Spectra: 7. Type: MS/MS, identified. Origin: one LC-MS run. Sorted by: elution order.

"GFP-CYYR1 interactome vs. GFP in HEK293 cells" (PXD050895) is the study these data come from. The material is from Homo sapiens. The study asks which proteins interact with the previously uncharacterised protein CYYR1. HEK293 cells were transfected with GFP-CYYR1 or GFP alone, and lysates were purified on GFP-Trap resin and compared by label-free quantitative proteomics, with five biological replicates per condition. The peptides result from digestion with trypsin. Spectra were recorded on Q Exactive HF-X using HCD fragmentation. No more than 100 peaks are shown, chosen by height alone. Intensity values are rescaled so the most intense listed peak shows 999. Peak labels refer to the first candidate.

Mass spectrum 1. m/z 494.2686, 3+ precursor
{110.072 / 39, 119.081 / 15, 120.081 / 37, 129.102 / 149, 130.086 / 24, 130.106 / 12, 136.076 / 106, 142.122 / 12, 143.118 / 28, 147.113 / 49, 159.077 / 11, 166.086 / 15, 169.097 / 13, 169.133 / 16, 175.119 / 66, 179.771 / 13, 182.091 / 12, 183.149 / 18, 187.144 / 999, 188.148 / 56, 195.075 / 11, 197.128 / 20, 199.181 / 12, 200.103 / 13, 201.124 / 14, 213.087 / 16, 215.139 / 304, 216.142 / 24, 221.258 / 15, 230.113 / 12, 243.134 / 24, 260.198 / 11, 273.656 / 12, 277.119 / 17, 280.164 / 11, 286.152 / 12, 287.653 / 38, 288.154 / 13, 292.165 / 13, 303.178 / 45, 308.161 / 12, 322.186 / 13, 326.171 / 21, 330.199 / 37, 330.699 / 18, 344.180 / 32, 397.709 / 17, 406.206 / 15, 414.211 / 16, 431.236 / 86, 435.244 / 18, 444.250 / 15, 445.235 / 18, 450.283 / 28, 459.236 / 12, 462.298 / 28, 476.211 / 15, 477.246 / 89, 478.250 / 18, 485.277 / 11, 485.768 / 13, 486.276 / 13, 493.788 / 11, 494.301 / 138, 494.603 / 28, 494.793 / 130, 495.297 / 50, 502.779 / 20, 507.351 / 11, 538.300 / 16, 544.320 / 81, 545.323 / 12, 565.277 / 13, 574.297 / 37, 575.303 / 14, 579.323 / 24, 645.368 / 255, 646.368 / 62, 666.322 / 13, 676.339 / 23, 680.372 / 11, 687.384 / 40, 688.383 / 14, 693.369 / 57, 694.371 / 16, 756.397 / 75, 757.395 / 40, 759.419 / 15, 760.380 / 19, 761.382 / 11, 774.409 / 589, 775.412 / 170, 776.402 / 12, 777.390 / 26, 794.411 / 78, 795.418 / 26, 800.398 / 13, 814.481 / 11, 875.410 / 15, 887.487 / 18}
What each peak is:
y1 +K	147.113
y3 +FR	450.283
y4 +E	579.323
y5 +N	693.369
y6 +T	794.411
y6(2+)	397.709
y8(2+) +PI	502.779
y9(2+) +A	538.300
b4	406.206
b5 +A	477.246
b6 +P	574.297
b6(2+)	287.653
b7 +I	687.384
y1-18	129.102
y1-17	130.086
y5-17	676.339
y6-18	776.402
y6-17	777.390
b5-18	459.236
immonium F	120.081
immonium Y	136.076
y1-18 iso1	130.106
b6(2+) iso1	288.154
b5 iso1	478.250
b6 iso1	575.303
b7 iso1	688.383
y5 iso1	694.371
y6 iso1	795.418
Proposed sequence: GGYKAPITNEFRK (high, 99%)
Source protein: Nuclear protein AMMECR1 (AMMECR1, Q9Y4X0)
Likely interfering peptide: TLETLQQR/2 at m/z 494.77, with y1 175.119, b2 215.139, y2 303.178, b3 344.180, y3 431.236, y4 544.320, y5 645.368, y6 774.409

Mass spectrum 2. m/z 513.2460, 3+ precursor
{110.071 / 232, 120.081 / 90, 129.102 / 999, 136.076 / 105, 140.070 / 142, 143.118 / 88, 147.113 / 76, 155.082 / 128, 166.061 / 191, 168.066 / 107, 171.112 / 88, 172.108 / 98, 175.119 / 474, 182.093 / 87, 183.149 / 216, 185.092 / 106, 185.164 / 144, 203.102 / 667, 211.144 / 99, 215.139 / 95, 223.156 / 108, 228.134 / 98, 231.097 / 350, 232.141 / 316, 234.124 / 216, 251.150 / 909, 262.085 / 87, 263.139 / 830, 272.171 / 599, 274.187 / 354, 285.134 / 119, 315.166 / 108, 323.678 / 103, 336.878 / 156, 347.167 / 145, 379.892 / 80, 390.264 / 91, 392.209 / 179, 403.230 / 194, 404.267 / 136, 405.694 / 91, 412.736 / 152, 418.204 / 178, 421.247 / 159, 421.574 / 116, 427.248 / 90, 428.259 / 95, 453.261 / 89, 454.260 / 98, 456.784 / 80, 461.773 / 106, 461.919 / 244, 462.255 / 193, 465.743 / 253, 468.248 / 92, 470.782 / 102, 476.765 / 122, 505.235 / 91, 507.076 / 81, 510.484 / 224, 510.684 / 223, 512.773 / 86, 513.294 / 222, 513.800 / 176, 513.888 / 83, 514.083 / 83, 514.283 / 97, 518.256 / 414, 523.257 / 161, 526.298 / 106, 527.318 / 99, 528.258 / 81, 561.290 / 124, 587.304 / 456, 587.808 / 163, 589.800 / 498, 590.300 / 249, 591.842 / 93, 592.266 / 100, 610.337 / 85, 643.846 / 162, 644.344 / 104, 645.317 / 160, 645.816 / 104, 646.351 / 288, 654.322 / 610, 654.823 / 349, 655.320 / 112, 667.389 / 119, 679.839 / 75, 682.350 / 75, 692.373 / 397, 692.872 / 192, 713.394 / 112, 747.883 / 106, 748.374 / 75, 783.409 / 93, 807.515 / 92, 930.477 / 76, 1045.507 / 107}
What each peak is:
y1 +R	175.119
y2 +G	232.141
y3 +D	347.167
y7(2+)	405.694
y10(2+) +PTL	561.290
y11(2+) +G	589.800
y12(2+) +E	654.322
b2 +TE	231.097
y12-18(2+)	645.317
a2	203.102
immonium Y	136.076
y11(2+) iso1	590.300
y12-18(2+) iso1	645.816
y12(2+) iso1	654.823
y12(2+) iso2	655.320
Proposed sequence: TEEGPTLSYGRDGR (high, 99%)
Source protein: Matrin-3 (MATR3, P43243)

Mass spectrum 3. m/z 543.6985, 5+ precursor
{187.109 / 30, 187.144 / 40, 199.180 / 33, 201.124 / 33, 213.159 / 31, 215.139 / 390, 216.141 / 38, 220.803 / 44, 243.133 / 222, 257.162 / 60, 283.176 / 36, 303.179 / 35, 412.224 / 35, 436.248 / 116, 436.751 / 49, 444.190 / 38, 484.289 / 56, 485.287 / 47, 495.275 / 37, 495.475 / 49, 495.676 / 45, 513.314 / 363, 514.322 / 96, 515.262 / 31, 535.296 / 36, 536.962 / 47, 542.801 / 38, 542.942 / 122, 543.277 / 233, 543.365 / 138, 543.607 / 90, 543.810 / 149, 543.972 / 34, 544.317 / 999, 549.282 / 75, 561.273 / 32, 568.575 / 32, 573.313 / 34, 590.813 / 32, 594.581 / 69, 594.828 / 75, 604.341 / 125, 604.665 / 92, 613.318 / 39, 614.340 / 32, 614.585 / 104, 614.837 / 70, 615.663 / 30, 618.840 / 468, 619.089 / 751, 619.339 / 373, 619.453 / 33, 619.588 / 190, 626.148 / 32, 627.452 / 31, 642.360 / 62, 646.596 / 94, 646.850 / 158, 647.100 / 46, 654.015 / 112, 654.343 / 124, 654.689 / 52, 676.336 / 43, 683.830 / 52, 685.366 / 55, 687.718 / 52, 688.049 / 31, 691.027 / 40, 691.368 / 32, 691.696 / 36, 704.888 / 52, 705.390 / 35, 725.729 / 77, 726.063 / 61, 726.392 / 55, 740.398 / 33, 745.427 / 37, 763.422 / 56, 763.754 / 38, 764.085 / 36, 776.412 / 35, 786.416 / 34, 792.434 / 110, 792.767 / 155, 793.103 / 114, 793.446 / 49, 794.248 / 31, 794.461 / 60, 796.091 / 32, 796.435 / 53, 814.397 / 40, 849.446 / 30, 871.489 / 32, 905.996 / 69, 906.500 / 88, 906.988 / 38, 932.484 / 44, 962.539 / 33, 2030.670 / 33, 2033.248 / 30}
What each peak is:
y2 +QR	303.179
y4 +PL	513.314
y4(2+)	257.162
y6 +GD	685.366
y7 +E	814.397
y11(2+)	613.318
y15(2+)	849.446
y16(2+) +L	905.996
y16(3+)	604.341
y17(2+) +I	962.539
y18(3+) +H	687.718
y19(3+) +N	725.729
y20(3+) +I	763.422
y21(3+) +S	792.434
y22(5+) +P	495.275
b2 +IE	243.133
b13(2+)	745.427
b11-17(2+)	594.828
a2	215.139
internal-KPG	283.176
internal-PSIN	412.224
internal-PSINH	549.282
a2 iso1	216.141
y22(5+) iso1	495.475
y22(5+) iso2	495.676
y4 iso1	514.322
y18(3+) iso1	688.049
y19(3+) iso1	726.063
y19(3+) iso2	726.392
y20(3+) iso1	763.754
y20(3+) iso2	764.085
y21(3+) iso1	792.767
y21(3+) iso2	793.103
y16(2+) iso1	906.500
Proposed sequence: IEPSINHILSTRKPGKEEGDPLQR (high, 99%)
Source protein: Mitotic checkpoint serine/threonine-protein kinase BUB1 beta (BUB1B, O60566)

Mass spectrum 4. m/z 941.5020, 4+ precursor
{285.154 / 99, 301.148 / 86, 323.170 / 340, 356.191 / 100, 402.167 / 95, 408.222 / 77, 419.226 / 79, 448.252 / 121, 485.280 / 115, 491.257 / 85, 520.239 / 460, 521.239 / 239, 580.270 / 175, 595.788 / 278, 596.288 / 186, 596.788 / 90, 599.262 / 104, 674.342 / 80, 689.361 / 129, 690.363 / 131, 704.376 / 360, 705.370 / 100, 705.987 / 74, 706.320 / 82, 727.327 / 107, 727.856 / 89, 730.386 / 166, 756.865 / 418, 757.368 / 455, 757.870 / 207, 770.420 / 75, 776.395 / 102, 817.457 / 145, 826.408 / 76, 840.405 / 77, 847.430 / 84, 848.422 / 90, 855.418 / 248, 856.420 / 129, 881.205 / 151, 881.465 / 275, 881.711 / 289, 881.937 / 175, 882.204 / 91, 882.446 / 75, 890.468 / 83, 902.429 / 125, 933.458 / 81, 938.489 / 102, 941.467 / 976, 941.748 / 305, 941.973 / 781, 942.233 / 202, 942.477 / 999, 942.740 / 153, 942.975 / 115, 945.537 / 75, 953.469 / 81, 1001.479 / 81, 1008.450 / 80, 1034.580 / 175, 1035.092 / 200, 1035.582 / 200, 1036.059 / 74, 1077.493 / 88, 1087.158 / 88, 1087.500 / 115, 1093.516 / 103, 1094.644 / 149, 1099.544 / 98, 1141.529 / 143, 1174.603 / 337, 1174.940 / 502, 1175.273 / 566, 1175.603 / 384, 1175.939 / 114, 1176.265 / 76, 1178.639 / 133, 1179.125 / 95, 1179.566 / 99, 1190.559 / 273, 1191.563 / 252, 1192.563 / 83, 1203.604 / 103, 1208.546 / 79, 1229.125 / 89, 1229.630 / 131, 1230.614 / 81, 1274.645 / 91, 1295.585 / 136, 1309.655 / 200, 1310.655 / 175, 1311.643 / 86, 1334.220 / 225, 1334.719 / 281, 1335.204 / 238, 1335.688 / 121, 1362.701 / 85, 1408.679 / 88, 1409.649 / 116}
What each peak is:
y6	704.376
y7 +L	817.457
y8 +K	945.537
y11 +AEE	1274.645
y18(2+)	1034.580
y21(2+) +SSN	1178.639
y22(2+) +T	1229.125
y24(2+) +PL	1334.220
y29(3+)	1099.544
y31(3+) +PK	1174.603
y31(4+)	881.205
b7	840.405
b15(2+)	848.422
y31(3+) iso1	1174.940
y31(3+) iso2	1175.273
y31(3+) iso3	1175.603
y22(2+) iso1	1229.630
y24(2+) iso1	1334.719
Proposed sequence: IQPKEEDQKPLTSSNPVLELELAEEKLPMTLSR (fairly high, 90%)
Source protein: Pre-mRNA-splicing factor 18 (PRPF18, Q99633)

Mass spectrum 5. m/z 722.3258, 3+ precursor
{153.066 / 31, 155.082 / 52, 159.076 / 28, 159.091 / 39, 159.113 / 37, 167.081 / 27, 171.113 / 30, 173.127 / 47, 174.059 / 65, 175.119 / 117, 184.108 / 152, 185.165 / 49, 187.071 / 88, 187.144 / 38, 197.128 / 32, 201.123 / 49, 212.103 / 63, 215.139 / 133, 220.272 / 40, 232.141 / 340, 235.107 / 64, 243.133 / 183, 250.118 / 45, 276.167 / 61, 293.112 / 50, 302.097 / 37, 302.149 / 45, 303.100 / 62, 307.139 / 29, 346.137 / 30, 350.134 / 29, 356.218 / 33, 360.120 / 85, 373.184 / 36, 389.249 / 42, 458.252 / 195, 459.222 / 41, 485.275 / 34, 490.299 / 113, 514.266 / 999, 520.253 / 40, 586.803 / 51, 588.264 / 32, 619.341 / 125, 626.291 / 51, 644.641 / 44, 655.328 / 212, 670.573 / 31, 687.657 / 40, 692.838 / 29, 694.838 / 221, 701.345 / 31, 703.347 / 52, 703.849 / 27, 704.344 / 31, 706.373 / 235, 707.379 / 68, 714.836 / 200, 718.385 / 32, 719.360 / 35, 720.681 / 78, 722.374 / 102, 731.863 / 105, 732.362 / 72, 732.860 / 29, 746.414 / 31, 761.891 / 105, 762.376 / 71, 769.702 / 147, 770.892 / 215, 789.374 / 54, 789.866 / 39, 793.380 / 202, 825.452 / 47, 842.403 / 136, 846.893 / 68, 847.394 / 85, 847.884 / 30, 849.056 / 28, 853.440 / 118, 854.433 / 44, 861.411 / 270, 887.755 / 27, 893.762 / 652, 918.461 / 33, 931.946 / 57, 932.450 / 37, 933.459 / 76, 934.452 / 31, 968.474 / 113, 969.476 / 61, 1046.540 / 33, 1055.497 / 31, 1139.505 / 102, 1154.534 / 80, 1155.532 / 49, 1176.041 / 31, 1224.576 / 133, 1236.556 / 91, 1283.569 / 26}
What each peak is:
y3(2+) +GLK	159.113
y8	933.459
y9 +L	1046.540
y12(2+) +PDF	703.347
y13(2+) +G	731.863
y14(2+) +D	789.374
y15(2+) +D	846.893
y17(2+) +GL	931.946
b1 +(+42.01)-M	174.059
b2 +E	303.100
b3 +G	360.120
y12-17(2+)	694.838
y12(2+) iso1	703.849
y13(2+) iso1	732.362
y13(2+) iso2	732.860
y15(2+) iso1	847.394
y17(2+) iso1	932.450
Proposed sequence: (+42.01)-MEGLDDGPDFLSEEDRGLK (fairly high, 90%)
Source protein: Sorting nexin-6 (SNX6, Q9UNH7)
Likely interfering peptide: IEIESFYEGEDFSETLTR/3 at m/z 722.33, with y1 175.119, b2 243.133, y2 276.167, b3 356.218, y3 389.249, y4 490.299, y5 619.341, y6 706.373, b6 719.360, y7 853.440, y10 1154.534, y11 1283.569

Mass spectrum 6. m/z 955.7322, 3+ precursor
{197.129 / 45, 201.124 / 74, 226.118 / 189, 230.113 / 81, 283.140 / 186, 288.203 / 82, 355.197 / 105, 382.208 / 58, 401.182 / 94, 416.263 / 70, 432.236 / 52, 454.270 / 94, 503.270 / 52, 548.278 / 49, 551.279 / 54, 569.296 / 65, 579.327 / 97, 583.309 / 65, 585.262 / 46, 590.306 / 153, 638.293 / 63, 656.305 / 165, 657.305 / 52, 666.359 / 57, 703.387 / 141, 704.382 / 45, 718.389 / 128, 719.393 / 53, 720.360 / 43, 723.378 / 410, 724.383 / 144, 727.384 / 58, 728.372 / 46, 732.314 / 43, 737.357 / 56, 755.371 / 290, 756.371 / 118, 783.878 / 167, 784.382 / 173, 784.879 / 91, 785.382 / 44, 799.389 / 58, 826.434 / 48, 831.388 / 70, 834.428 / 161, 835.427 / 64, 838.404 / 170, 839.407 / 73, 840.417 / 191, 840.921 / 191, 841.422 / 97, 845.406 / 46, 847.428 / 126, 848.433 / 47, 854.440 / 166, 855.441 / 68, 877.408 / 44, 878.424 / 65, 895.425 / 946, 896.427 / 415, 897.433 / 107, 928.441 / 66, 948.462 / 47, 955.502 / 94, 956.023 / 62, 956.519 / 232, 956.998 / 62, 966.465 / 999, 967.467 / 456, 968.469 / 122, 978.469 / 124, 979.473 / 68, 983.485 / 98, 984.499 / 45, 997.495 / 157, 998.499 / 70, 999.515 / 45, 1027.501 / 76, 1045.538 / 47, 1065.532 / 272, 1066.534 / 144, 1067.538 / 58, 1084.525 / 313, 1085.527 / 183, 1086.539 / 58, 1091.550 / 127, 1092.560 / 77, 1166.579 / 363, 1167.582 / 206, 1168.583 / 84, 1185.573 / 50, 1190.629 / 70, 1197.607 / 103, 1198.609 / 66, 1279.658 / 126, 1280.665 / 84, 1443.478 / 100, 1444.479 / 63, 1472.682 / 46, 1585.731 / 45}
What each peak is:
y3 +WAR	432.236
y4 +A	503.270
y5 +S	590.306
y6 +I	703.387
y7 +M	834.428
y8 +Y	997.495
y9 +S	1084.525
y10 +I	1197.607
b2 +TQ	230.113
b12	1443.478
y7 iso1	835.427
y8 iso1	998.499
y9 iso1	1085.527
y9 iso2	1086.539
y10 iso1	1198.609
b12 iso1	1444.479
Proposed sequence: TQTDFNDM(+15.99)EDDDPQISYMISAWAR (fairly high, 90%)
Source protein: Importin-5 (IPO5, O00410)

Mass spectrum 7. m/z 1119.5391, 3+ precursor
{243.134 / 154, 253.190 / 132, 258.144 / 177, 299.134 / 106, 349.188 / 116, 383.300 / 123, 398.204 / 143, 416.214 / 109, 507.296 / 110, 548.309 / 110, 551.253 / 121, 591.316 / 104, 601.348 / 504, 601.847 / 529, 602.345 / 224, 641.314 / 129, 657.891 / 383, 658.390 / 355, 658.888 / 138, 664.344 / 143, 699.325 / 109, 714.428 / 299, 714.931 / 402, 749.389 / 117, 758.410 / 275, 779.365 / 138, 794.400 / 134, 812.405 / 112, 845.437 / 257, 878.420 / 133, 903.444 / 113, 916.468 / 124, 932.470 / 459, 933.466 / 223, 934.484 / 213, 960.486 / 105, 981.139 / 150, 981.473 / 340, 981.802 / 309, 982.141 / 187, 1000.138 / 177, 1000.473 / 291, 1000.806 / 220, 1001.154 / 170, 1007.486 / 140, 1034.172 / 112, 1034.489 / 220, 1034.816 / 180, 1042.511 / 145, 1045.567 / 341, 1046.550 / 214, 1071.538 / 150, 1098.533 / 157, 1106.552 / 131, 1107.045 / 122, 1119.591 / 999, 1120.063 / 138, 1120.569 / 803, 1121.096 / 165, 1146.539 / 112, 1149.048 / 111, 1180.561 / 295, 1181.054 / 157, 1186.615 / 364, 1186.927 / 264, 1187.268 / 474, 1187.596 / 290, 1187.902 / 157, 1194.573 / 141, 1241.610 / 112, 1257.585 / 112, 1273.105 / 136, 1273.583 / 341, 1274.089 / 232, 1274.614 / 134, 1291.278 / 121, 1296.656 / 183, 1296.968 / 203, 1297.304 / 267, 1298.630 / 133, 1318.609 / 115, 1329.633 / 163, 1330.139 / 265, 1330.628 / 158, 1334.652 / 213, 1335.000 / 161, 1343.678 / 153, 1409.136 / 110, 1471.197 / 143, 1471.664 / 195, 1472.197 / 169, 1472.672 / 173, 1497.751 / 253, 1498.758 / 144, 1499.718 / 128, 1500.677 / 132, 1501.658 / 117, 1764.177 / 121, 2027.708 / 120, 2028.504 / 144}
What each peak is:
y3 +AMK	349.188
y5 +LE	591.316
y8 +ETI	934.484
y9 +H	1071.538
y13	1497.751
y13(2+)	749.389
y19(2+)	1042.511
y20(2+) +Q	1106.552
y22(2+) +WM(+15.99)	1273.105
y23(2+) +L	1329.633
y26(2+) +PGE	1471.197
y27(2+) +G	1499.718
b3 +SAV	258.144
b5 +TG	416.214
b8 +PGE	699.325
b9 +L	812.405
b12 +WM(+15.99)Q	1273.583
y8-18	916.468
y11-17(2+)	641.314
b5-18	398.204
b9-18	794.400
b25-17(2+)	1318.609
y20(2+) iso1	1107.045
y23(2+) iso1	1330.139
y13 iso1	1498.758
Proposed sequence: SAVTGPGELWM(+15.99)QADDSVVAQNIHETILEAMK (high, 99%)
Source protein: Insulin receptor substrate 2 (IRS2, Q9Y4H2)